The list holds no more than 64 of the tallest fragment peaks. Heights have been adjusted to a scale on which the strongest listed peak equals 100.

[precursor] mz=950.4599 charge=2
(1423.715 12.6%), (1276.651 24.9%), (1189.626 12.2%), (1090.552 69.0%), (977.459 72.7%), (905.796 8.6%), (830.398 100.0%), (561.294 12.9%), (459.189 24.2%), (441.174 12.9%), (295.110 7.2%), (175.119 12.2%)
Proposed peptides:
* ELSM(ox)FSVLFPGDASLDR, probability 99%
Intensity explained: 94%
Organism: Chlamydomonas reinhardtii
Precursor neutral mass: 1898.905 Da
Stretches of unproven order: E1-M4, P10-D12, A13-D16
Ions assigned: [(175.119, "y1"), (561.294, "y5"), (830.398, "y8"), (977.459, "y9"), (1090.552, "y10"), (1189.626, "y11"), (1276.651, "y12"), (1423.715, "y13"), (459.189, "b4-H2O"), (295.110, "M(ox)F internal")]

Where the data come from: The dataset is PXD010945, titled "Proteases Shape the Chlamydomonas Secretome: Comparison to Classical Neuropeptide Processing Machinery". Biological source: Chlamydomonas reinhardtii. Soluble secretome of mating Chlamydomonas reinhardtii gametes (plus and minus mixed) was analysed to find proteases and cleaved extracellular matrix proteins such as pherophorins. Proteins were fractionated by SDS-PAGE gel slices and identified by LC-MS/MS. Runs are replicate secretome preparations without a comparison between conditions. Conditions of this sample: material: soluble secretome of mating gametes; extract: SDS-PAGE gel slice, tryptic digest. Protein digestion was performed with trypsin. What were the spectra measured on? Orbitrap Fusion.